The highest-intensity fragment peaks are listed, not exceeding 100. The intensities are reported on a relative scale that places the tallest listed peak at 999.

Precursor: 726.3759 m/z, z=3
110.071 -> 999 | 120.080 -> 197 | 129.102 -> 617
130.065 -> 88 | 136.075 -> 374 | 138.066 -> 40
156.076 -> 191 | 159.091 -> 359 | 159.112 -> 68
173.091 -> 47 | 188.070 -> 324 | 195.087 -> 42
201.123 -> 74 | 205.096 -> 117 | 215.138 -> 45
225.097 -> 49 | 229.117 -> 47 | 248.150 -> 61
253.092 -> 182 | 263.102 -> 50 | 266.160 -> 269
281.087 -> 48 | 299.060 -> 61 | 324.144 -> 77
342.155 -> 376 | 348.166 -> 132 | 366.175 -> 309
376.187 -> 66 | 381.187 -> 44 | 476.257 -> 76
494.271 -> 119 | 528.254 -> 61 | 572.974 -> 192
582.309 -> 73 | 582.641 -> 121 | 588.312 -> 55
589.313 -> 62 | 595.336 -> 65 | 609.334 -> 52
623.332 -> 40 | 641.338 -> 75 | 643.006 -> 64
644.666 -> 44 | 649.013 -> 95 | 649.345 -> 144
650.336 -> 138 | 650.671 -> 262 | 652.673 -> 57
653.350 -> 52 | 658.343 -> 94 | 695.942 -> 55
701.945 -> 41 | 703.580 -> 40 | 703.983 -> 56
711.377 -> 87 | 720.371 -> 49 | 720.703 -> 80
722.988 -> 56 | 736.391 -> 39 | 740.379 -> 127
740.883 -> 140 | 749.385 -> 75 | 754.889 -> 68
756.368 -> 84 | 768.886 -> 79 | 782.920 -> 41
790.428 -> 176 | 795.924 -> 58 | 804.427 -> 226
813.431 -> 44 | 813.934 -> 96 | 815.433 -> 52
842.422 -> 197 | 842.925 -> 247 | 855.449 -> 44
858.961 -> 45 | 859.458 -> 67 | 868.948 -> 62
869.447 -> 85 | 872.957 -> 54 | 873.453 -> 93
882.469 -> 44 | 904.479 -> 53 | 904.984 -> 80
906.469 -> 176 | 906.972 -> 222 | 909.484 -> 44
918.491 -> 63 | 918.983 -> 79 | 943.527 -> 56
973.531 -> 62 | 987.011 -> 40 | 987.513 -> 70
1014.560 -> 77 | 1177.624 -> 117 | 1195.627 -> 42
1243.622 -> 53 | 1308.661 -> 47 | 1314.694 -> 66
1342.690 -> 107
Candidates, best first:
1) LDHKFDLMYAKRAFVHW [high, 99%]
Mods: none
Monoisotopic mass: 2176.1040 Da
Share of listed intensity explained: 56%
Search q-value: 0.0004
Order not fixed by the main ion series: L1-D2, R12-F14
Annotation:
imm(H): 110.071
imm(F): 120.080
imm(Y): 136.075
imm(W): 159.091
a2: 201.123
y1: 205.096
int. DH-CO: 225.097
b2: 229.117
int. DH: 253.092
int. FD: 263.102
int. HK: 266.160
y2-H2O: 324.144
y2: 342.155
b3-H2O: 348.166
b3: 366.175
int. FDL: 376.187
int. DHK: 381.187
b4-H2O: 476.257
b4: 494.271
int. DHKF: 528.254
y9++: 589.313
b5-H2O: 623.332
b5: 641.338
y15+++: 650.336
y15+++ M+1: 650.671
y11++: 711.377
parent-H2O+++: 720.371
parent-NH3+++: 720.703
b6: 756.368
y12++: 768.886
y6: 815.433
y13++: 842.422
y13++ M+1: 842.925
b14++: 868.948
b7: 869.447
y14++: 906.469
y14++ M+1: 906.972
b15-H2O++: 909.484
y7: 943.527
b16++: 987.011
b16++ M+1: 987.513
y8: 1014.560
y9: 1177.624
y10: 1308.661

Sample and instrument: The sample material stems from Homo sapiens. HLA class I (W6/32) and class II (Tü39, L243) peptide complexes immunoaffinity purified from tissue; peptides analysed by reversed-phase nanoLC-MS/MS on LTQ Orbitrap, five technical replicates per sample; Proteome Discoverer search, unspecific cleavage, 5% FDR. Sample details: material: tumor tissue; clinical group: clear cell renal cell carcinoma; extract: HLA class II peptides (Tü39 and L243 immunoprecipitation). Note that the peptides were measured with no protease digestion. Instrument: LTQ Orbitrap; fragmentation: HCD.